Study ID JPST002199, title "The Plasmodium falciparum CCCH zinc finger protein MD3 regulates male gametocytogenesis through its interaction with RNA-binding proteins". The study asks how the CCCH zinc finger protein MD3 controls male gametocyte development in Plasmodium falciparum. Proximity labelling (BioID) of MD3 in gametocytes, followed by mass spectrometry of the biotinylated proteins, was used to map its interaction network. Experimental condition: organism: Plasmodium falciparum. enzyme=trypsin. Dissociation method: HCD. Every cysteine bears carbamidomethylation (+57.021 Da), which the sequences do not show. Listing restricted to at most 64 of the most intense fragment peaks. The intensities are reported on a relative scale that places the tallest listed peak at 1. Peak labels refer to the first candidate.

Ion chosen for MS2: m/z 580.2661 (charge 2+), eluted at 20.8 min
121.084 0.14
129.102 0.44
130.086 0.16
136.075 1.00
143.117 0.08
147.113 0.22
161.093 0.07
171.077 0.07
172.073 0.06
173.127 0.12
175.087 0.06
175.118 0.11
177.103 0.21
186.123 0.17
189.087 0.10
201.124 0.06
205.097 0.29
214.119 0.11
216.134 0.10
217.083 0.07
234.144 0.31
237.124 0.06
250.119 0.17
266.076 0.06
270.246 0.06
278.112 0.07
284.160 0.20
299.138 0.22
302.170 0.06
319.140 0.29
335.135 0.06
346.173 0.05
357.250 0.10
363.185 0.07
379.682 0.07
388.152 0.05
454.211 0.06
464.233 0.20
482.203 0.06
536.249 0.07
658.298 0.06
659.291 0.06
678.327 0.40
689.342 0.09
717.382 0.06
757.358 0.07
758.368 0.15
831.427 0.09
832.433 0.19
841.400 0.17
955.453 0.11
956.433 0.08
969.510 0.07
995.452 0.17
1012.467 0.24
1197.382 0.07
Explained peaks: y(1)-H2O at 129.102 | y(1)-NH3 at 130.086 | imm. Y at 136.075 | y(1) at 147.113 | GN internal at 172.073 | a(2) at 177.103 | DT-CO internal at 189.087 | b(2) at 205.097 | y(2)-H2O at 216.134 | DT internal at 217.083 | y(2) at 234.144 | NY-CO internal at 250.119 | NY internal at 278.112 | b(3) at 319.140 | GNY internal at 335.135 | y(3) at 363.185 | a(4) at 454.211 | y(4) at 464.233 | b(4) at 482.203 | y(6) at 678.327 | y(7) at 841.400 | y(8) at 955.453 | y(9) at 1012.467
Interpretation: FGNYVDTESK
Posterior probability: 99%
Mods: none
Formula: C51H74N12O19
Matched intensity: 60%
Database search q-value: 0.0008
Residues the ladder does not order: V5-D6